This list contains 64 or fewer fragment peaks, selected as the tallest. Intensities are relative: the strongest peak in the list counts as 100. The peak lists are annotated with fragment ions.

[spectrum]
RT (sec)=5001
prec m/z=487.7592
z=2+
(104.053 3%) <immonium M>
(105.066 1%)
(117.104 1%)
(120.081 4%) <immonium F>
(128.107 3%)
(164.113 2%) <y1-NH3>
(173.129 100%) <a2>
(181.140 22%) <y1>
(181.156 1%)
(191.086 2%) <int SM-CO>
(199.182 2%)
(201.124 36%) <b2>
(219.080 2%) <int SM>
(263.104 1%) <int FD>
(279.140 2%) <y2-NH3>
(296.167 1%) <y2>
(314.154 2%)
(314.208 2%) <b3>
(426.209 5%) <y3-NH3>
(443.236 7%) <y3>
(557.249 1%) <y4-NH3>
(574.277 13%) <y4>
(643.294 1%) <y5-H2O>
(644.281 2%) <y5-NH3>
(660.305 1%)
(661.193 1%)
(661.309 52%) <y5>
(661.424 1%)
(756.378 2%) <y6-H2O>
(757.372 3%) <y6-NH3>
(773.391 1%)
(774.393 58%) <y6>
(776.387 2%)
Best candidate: SIISMFDR[Label:13C(6)]
Match confidence: 99%
PTMs: a heavy SILAC label on R8 | Formula: C36[13C]6H69N11O13S | Protein: Programmed cell death protein 6 (PDCD6, O75340) | Residues: 67-74 | Species: Homo sapiens | Neutral mass: 973.504 Da | Order taken from the database: S1-I2

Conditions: Derived from Homo sapiens. Sample conditions: strain: SNU-16; material: cells; health: stomach cancer; fraction: fraction 6. Cleaved with trypsin. Setup: Q Exactive, HCD.